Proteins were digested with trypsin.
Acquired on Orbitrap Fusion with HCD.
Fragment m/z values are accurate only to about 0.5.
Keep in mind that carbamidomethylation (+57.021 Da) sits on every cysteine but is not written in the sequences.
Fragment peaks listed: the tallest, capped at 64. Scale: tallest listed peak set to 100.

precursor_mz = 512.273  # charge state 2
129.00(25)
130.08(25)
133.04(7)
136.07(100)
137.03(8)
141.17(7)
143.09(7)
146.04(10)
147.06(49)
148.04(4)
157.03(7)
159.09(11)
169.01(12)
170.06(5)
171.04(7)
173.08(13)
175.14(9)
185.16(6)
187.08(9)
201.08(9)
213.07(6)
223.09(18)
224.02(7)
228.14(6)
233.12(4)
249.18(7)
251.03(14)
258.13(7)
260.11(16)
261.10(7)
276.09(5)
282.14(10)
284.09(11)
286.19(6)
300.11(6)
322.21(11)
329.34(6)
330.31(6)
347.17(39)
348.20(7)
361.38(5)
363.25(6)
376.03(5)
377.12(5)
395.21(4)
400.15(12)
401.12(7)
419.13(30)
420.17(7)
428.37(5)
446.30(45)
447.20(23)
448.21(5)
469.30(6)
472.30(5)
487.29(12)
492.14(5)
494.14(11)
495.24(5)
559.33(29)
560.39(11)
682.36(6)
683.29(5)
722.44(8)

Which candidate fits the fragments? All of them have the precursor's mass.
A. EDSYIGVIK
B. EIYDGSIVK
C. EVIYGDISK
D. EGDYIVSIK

Candidate D: EGDYIVSIK.

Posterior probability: 99%
Fragment assignments:
  129.00 y1-H2O
  136.07 Y immonium
  147.06 y1
  159.09 a2
  169.01 b2-H2O
  187.08 b2
  260.11 y2
  284.09 b3-H2O
  347.17 y3
  419.13 y7 2+
  446.30 y4
  559.33 y5
  560.39 y5 iso1
  722.44 y6